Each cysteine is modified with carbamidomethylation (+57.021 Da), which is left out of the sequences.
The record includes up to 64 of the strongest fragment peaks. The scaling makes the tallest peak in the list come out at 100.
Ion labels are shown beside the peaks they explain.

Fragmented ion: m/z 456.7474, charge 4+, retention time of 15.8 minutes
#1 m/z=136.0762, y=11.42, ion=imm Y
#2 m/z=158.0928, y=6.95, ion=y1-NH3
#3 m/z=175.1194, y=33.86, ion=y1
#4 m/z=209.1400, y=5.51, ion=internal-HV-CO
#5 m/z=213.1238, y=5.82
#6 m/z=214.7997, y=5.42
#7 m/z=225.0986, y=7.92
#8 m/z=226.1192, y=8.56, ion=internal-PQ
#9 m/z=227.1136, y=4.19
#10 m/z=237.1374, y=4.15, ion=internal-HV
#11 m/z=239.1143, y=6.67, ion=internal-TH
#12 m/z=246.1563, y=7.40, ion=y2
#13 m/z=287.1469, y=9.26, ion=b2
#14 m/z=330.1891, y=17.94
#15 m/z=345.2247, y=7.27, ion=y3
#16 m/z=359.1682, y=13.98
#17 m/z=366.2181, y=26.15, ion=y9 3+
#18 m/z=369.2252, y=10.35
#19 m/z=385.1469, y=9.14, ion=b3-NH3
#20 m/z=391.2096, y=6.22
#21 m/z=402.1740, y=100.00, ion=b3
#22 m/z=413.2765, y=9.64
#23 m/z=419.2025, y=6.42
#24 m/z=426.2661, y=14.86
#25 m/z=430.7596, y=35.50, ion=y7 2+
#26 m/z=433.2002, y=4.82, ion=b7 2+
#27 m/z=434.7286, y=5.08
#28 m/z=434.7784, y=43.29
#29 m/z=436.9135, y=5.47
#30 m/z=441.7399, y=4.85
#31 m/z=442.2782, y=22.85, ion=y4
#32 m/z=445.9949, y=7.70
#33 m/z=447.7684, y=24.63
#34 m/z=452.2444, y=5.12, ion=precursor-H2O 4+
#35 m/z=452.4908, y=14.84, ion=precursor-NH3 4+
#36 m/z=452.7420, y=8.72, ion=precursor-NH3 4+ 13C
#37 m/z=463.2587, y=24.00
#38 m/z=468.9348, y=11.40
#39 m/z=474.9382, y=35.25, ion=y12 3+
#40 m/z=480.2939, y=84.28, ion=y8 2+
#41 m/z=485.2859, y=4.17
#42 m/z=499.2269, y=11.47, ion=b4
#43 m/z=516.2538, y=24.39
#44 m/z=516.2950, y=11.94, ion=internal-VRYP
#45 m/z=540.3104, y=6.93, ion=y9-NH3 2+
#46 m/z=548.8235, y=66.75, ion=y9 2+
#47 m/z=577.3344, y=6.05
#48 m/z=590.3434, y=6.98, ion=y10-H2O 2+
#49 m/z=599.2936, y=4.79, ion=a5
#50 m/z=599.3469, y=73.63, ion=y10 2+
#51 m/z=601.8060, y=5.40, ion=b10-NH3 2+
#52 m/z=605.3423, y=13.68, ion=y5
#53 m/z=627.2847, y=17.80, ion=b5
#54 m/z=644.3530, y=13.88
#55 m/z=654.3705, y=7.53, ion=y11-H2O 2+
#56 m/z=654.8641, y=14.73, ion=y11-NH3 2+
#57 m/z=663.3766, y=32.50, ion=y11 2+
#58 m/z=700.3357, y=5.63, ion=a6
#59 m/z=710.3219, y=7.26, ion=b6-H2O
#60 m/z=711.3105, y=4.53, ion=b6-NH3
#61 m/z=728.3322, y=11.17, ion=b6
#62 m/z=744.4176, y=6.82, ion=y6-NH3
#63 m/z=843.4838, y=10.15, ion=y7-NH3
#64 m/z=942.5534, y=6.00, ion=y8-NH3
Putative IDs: {"(carb)-SRDPQTHVVRYPVAR": "80%", "other": "20%"}
Precursor neutral mass: 1822.960 Da

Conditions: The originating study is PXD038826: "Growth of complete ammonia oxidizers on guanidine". Organism(s): Candidatus Nitrospira inopinata. Peptides were produced with trypsin as the protease. MS2 spectra: HCD, acquired on Q Exactive HF.